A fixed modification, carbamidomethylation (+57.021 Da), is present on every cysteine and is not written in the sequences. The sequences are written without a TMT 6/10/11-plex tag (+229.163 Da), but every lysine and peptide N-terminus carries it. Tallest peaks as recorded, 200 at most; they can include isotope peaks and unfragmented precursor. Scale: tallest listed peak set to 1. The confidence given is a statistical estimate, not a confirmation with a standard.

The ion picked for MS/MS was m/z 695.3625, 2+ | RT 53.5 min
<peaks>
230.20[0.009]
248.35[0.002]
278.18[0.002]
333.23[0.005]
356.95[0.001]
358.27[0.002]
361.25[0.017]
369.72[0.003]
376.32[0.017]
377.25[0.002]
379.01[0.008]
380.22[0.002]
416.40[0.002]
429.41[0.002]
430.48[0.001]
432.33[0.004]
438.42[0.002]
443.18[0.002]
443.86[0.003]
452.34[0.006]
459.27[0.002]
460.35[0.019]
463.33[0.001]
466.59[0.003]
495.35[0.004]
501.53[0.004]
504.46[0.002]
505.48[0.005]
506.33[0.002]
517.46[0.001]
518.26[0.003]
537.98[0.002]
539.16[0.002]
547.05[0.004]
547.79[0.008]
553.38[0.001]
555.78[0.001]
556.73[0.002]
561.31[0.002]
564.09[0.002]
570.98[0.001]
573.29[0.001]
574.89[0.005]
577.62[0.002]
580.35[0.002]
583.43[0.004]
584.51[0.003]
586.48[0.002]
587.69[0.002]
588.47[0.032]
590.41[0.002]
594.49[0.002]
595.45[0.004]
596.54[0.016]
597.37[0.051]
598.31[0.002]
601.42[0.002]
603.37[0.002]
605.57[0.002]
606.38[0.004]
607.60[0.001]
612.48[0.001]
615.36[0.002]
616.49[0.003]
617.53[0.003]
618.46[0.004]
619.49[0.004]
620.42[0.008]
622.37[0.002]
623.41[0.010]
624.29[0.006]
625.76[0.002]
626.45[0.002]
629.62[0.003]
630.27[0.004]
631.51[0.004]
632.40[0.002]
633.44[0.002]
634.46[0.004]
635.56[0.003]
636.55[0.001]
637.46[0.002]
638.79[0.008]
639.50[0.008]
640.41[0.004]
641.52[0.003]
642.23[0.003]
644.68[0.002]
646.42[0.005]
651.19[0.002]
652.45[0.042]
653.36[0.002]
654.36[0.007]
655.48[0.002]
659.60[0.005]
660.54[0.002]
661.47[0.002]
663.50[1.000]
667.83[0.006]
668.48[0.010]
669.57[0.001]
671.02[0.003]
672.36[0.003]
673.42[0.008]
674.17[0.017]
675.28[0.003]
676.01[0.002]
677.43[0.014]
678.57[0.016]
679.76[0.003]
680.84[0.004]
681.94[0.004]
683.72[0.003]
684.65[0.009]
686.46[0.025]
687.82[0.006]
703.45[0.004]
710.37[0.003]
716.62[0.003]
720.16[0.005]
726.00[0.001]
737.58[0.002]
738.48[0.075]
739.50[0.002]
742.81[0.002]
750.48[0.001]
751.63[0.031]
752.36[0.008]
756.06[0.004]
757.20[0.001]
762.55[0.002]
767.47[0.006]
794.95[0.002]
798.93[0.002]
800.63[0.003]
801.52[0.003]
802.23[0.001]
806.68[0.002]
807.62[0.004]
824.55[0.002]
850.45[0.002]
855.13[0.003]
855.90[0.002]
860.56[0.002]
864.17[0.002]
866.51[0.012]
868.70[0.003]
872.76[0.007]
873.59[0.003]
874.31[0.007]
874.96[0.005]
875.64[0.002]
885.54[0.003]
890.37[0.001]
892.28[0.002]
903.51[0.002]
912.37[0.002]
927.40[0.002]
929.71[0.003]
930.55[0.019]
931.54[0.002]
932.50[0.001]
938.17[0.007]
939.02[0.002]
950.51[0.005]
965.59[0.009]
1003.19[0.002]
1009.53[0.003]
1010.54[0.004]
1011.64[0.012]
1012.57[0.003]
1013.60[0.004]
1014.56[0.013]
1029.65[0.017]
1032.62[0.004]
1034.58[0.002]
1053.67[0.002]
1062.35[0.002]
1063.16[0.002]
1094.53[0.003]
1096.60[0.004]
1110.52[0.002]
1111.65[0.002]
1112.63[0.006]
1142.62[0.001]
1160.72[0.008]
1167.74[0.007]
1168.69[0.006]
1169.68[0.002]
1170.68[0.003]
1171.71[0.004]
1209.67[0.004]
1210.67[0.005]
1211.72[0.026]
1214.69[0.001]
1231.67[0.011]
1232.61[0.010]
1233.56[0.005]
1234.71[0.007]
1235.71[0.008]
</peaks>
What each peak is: 652.45 is y3+ | 738.48 is b4+ | 686.46 is p-H2O++ | 653.36 is y3+ 13C | 739.50 is b4+ 13C
Call: MVYDM(ox)EK
Estimated probability: 90%
Could also be: -
Mods: oxidation on M5; Formula: C55[13C]8H102N10[15N]2O18S2; Calculated monoisotopic mass: 1388.7086 Da; Cleavages seen: 1 of 6; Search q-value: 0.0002

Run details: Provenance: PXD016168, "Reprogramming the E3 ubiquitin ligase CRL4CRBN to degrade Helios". Sample species: Homo sapiens. Sample details: run type: fraction series; strain: Jurkat; material: cells; health: T-cell acute lymphoblastic leukemia cell line; time: 4 hours; tmt channels: vehicle (DMSO) x3, ALV1 1 µM, ALV2 1 µM; fraction: 20. Protein cleavage by trypsin. MS instrument: Orbitrap Fusion Lumos | fragmentation: CID. Low-resolution MS/MS; allow 0.5 m/z on fragment masses.